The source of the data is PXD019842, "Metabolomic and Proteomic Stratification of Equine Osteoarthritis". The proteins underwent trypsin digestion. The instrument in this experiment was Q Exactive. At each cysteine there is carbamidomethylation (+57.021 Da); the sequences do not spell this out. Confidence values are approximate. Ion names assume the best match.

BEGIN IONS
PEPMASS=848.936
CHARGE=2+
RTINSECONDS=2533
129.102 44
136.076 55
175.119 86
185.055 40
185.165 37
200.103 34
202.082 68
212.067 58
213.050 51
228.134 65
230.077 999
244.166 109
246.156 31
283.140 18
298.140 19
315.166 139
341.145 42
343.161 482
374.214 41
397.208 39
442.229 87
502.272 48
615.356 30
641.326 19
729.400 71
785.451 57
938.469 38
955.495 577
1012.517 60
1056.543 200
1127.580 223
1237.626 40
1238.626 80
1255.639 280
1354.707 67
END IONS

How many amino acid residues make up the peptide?
15 amino acid residues.

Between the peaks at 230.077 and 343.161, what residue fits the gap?
The gap is 113.084, which matches leucine or isoleucine (L/I), residue mass 113.084.

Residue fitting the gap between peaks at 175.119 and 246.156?
The peaks are 71.037 apart, matching alanine (A) with residue mass 71.037.

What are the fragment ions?
y1 = 175.119; y2 = 246.156; y3 = 374.214; y4 = 502.272; y5 = 615.356; y6 = 729.400; y8 = 955.495; y9 = 1056.543; y10 = 1127.580; y11 = 1255.639; y12 = 1354.707; b2 = 230.077; b3 = 343.161; b4 = 442.229; b6 = 641.326; y8-17 = 938.469; y11-18 = 1237.626; b2-18 = 212.067; b2-17 = 213.050; a2 = 202.082; a3 = 315.166; int(QA) = 200.103; int(NL) = 228.134; int(PEN) = 341.145

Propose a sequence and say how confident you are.
DNLVQATPENIQQAR
Confidence: 99%

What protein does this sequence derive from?
Inter-alpha-trypsin inhibitor heavy chain H3 (ITIH3, F7AE68), residues 327 to 341.

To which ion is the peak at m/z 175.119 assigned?
m/z 175.119 is y1: the last residue (R), charge 1+.

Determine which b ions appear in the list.
b2, b3, b4 and b6.